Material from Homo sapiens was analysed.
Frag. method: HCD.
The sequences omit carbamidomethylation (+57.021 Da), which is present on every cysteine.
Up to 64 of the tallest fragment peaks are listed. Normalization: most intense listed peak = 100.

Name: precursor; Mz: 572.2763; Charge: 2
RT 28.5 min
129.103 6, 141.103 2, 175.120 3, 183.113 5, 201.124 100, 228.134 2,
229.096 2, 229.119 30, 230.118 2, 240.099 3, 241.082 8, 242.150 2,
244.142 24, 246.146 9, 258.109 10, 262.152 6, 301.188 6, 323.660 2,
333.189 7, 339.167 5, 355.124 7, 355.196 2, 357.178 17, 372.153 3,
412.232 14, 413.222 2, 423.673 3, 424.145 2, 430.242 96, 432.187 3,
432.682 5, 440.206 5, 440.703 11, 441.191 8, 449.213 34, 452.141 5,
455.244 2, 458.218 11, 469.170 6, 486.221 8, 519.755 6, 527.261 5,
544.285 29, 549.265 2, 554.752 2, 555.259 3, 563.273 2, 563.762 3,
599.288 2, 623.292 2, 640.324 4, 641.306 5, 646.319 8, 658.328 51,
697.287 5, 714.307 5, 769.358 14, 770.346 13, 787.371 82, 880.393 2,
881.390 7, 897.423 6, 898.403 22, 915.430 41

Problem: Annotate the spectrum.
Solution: 175.120 is y1; 262.152 is y2; 333.189 is y3; 430.242 is y4; 544.285 is y5; 658.328 is y6; 787.371 is y7; 915.430 is y8; 458.218 is y8(2+); 229.119 is b2; 357.178 is b3; 486.221 is b4; 714.307 is b6; 244.142 is y2-H2O; 412.232 is y4-H2O; 527.261 is y5-NH3; 640.324 is y6-H2O; 641.306 is y6-NH3; 769.358 is y7-H2O; 770.346 is y7-NH3; 897.423 is y8-H2O; 898.403 is y8-NH3; 449.213 is y8-H2O(2+); 339.167 is b3-H2O; 201.124 is a2; 563.273 is p-H2O(2+); 563.762 is p-NH3(2+); 229.096 is internal-NN; 240.099 is internal-QE-H2O; 242.150 is internal-LQ; 258.109 is internal-QE; 372.153 is internal-QEN

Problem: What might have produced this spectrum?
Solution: DLQENNPASR, 99%

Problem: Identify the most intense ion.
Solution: Peak m/z 201.124 -> a2: the first 2 residues (DL), charge 1+, minus CO.

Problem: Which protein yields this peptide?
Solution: Ras-related protein Rab-5C (RAB5C, P51148), residues 201 to 210.

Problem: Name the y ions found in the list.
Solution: y1, y2, y3, y4, y5, y6, y7 and y8.